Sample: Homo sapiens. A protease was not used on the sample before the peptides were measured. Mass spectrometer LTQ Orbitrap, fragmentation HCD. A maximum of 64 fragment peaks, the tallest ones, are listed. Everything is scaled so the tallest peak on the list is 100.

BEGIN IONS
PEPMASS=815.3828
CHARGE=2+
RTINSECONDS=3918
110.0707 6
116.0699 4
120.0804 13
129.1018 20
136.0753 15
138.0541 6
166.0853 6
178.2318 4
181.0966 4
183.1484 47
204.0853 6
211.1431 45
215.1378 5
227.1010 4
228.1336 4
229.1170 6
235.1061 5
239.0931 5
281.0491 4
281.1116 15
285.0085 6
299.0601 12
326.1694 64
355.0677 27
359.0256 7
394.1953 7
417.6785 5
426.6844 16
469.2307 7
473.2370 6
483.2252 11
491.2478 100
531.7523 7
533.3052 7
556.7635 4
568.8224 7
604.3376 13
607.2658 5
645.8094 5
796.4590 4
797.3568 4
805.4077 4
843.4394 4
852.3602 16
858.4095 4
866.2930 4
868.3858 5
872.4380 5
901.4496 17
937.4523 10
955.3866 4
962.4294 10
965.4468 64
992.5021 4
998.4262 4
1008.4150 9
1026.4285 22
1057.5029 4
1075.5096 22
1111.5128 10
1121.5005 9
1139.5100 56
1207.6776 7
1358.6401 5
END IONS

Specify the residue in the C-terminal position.
F, phenylalanine.

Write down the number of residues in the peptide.
15 amino acid residues.

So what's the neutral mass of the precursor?
1628.751 Da, from (m/z − 1.00728) × 2.

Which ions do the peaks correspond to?
* 166.0853 = y(1)
* 281.1116 = y(2)
* 394.1953 = y(3)
* 491.2478 = y(4)
* 604.3376 = y(5)
* 1358.6401 = y(12)
* 955.3866 = b(9)
* 1026.4285 = b(10)
* 1139.5100 = b(11)
* 473.2370 = y(4)-H2O
* 962.4294 = b(10)-CH4SO
* 1008.4150 = b(10)-H2O
* 1075.5096 = b(11)-CH4SO
* 1121.5005 = b(11)-H2O
* 998.4262 = a(10)
* 1111.5128 = a(11)
* 326.1694 = internal PLD
* 607.2658 = internal PPQM[Oxidation]H
* 110.0707 = immonium H
* 120.0804 = immonium F

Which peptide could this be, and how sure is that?
SSPPQM[Oxidation]HSSAIPLDF
Conf.: confident
Close rivals: none close

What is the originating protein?
DNA replication licensing factor MCM4 (MCM4, P33991), residues 70 to 84.

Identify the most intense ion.
Ion: y(4). m/z: 491.2478. Corresponds to the last 4 residues (PLDF), charge 1+.